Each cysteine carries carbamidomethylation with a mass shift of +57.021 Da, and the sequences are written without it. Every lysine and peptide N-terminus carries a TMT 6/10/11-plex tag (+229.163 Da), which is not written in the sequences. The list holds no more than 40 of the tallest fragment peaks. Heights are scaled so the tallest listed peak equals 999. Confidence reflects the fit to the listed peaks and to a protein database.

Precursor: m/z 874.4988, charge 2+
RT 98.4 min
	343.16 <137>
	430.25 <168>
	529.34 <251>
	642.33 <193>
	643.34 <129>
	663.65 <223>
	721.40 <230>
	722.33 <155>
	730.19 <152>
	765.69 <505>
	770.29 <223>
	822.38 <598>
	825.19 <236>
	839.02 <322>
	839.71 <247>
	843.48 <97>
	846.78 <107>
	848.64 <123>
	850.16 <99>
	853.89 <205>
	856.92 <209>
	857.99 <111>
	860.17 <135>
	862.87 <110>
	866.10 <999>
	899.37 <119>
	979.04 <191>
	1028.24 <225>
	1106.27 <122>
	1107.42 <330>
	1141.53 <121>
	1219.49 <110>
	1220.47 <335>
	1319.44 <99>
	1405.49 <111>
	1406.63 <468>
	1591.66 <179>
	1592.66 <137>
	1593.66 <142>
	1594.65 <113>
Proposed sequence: LSVLQQELNAFTR
Posterior probability: 99%
Runners-up: none
PTMs: only the fixed ones
Chemical formula: C75[13C]4H131N20[15N]O23
Precursor error: -0.0 ppm
Matched intensity: 15%
Backbone bonds with an ion: 6 of 12
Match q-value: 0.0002
Order not shown by the fragments: Q6-E7, L8-R13
Assignments:
- y6, 721.40
- y10, 1219.49
- b1, 343.16
- b2, 430.25
- b3, 529.34
- b4, 642.33
- b5, 770.29

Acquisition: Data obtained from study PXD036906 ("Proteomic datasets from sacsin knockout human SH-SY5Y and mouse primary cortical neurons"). The sample under study is from Mus musculus. Proteins were subjected to digestion with trypsin. Dissociation method: CID. MS2 resolution: low (0.5 m/z tolerance).